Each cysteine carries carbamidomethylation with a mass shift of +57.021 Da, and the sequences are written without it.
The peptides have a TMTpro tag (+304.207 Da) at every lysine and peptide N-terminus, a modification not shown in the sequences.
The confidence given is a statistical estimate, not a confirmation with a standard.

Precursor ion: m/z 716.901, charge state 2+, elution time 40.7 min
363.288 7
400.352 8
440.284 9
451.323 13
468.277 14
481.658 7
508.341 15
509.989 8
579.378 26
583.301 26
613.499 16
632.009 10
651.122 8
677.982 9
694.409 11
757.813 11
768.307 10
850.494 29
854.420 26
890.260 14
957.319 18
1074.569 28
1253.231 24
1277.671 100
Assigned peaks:
| m/z | ion |
|---|---|
| 440.284 | a1 |
| 451.323 | y1 |
| 468.277 | b1 |
| 508.341 | y2 |
| 579.378 | y3 |
| 583.301 | b2 |
| 694.409 | y4 |
| 850.494 | y6 |
| 854.420 | b5 |
Best hit: YDGVDAGK
Estimated confidence: 99%
Elemental formula: C51[13C]14H103N11[15N]4O20
Bonds covered: 6 of 7
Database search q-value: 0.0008
Protein: Hydroxymethylglutaryl-CoA synthase, cytoplasmic (HMGCS1, Q01581)
Residues: 39-46
Taxon: Homo sapiens
Neutral mass: 1431.787 Da

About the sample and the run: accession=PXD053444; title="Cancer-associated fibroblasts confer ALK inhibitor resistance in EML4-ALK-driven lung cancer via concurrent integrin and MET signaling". Source species: Homo sapiens. The protein sample was treated with trypsin for digestion. These spectra were measured on Q Exactive.